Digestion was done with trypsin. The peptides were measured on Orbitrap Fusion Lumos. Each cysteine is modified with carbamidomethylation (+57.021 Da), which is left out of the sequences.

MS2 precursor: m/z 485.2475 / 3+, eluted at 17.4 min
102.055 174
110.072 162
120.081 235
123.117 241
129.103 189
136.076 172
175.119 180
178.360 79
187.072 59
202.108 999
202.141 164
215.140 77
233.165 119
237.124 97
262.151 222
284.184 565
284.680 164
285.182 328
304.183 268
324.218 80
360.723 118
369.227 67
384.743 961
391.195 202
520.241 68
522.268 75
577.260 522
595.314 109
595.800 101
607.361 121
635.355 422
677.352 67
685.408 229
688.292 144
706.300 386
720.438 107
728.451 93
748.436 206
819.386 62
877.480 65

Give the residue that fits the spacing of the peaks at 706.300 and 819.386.
Measured gap 113.086 versus residue mass 113.084: a match to leucine or isoleucine (L/I).

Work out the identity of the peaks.
102.06 is Imm-E; 136.08 is Imm-Y; 175.12 is y1; 187.07 is EG internal; 202.11 is b3-H2O++; 215.14 is TL internal; 237.12 is a2; 262.15 is y2; 391.20 is y3; 520.24 is y4; 522.27 is b4; 577.26 is y5; 595.31 is y10++; 607.36 is a5; 635.36 is b5; 688.29 is y6-H2O; 706.30 is y6; 720.44 is a6; 748.44 is b6; 819.39 is y7; 877.48 is b7

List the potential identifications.
TYRTLLEGEESR - 0.99

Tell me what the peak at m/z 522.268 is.
m/z: 522.268 | Ion: b4 | Description: the first 4 residues (TYRT), charge 1+

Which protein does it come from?
Keratin, type II cytoskeletal 1 (KRT1, P04264), residues 481 to 492.

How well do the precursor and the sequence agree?
Calculated m/z: 485.2476; error: -0.1 ppm.